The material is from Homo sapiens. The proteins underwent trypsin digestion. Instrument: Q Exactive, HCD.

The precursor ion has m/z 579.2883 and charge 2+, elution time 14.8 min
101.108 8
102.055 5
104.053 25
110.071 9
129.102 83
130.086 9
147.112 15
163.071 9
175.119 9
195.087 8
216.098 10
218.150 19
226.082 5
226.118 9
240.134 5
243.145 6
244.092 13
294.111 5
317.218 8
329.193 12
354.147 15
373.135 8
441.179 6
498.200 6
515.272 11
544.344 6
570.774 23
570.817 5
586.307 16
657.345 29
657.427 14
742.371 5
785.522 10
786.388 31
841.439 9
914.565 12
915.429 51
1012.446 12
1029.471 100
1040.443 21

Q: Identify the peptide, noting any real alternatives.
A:
* KNEEAAWGPR | almost certain

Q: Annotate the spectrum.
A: {"a1": 101.11, "imm. E": 102.06, "y1": 175.12, "b2-NH3": 226.12, "b2": 243.15, "y3": 329.19, "y4": 515.27, "parent-NH3++": 570.77, "y5": 586.31, "y6": 657.35, "y7": 786.39, "y8": 915.43, "y9-NH3": 1012.45, "y9": 1029.47}
Another precursor seems to contribute: NEEKLQVVAK/2 at m/z 579.33, with y1 147.11, y2 218.15, b2 244.09, y3 317.22, b3 373.14, y5 544.34, y6 657.43, b6 742.37, y7 785.52, b7 841.44, y8 914.57